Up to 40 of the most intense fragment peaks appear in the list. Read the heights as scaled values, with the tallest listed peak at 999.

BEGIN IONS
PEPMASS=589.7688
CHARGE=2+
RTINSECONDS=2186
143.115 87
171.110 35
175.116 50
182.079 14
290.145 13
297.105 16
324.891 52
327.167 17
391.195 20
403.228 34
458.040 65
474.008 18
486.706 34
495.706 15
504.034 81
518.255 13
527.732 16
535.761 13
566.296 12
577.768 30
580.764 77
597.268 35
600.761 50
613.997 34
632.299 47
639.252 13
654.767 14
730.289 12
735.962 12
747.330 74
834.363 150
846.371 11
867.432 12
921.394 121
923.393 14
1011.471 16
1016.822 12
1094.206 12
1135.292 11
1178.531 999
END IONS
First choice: GLSSSDNDLDR [99%]
Monoisotopic mass: 1177.5211 Da
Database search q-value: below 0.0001
Source protein: Isoleucine--tRNA ligase (ileS, A0A1N5V1Q6)
Residues: 661-671
Order taken from the database: G1-L2
Assigned peaks: prec (1178.531), y7 (834.363), y8 (921.394), prec-H2O++ (580.764), y6 (747.330), y1 (175.116), y5 (632.299), b2 (171.110), y3 (403.228), b4-H2O (327.167), y9-H2O++ (495.706), y2 (290.145), y4 (518.255), y6-NH3 (730.289)

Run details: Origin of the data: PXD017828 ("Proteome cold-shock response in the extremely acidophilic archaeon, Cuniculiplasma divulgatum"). In terms of species, the sample is from Cuniculiplasma divulgatum. The study asks how the acidophilic archaeon Cuniculiplasma divulgatum responds to a short cold shock. Triplicate exponential cultures grown at 37 °C were split; one half was placed at 0 °C for 3 h while the other half stayed at 37 °C, and intracellular proteomes were compared by label-free quantification. The sample: strain: S5 (JCM 30642T); material: cells; medium: modified DSMZ medium 88. Digestion was done with trypsin.